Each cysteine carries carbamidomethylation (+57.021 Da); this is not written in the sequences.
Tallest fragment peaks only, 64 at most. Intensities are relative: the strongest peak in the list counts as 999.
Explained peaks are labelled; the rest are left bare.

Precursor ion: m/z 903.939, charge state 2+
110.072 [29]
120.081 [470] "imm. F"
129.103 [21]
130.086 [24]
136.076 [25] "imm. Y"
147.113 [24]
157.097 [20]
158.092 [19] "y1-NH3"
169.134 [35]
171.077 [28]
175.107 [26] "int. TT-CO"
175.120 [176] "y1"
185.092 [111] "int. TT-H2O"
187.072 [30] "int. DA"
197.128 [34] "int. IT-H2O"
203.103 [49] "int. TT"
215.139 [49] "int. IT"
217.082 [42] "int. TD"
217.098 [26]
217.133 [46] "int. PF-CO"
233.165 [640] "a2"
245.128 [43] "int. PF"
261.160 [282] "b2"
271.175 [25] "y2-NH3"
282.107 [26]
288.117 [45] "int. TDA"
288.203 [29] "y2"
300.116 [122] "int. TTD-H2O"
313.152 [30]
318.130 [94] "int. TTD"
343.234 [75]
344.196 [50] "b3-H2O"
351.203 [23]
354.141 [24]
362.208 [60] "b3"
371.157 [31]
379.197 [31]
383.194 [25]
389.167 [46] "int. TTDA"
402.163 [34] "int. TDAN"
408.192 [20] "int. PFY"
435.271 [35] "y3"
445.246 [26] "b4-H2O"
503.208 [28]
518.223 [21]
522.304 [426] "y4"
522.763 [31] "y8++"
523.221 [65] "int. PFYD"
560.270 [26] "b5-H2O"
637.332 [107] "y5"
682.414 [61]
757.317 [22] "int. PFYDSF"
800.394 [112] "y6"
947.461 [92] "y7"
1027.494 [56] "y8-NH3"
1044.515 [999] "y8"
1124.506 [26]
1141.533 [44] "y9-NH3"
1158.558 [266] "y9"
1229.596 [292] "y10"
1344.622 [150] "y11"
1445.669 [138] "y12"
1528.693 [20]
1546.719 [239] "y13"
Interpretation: FITTDANPFYDSFIR
Confidence: confident, 99%
Next best: -
Molecular formula: C85H119N19O25
Theoretical neutral mass: 1805.8625 Da
Share of listed intensity explained: 90%
Bonds covered: 13 of 14
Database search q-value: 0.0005
Order taken from the database: F1-I2

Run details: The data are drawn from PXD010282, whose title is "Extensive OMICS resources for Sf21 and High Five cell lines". Species listed for the study: Spodoptera frugiperda and Trichoplusia ni. Conditions of this sample: strain: Sf21; material: cells; extract: tryptic peptides, high pH reversed-phase prefractionated; method: MaxQuant Andromeda peak list, HCD FTMS. The protease here was trypsin. Multiply charged fragments may be listed at their singly charged m/z, since the data were charge-deconvoluted.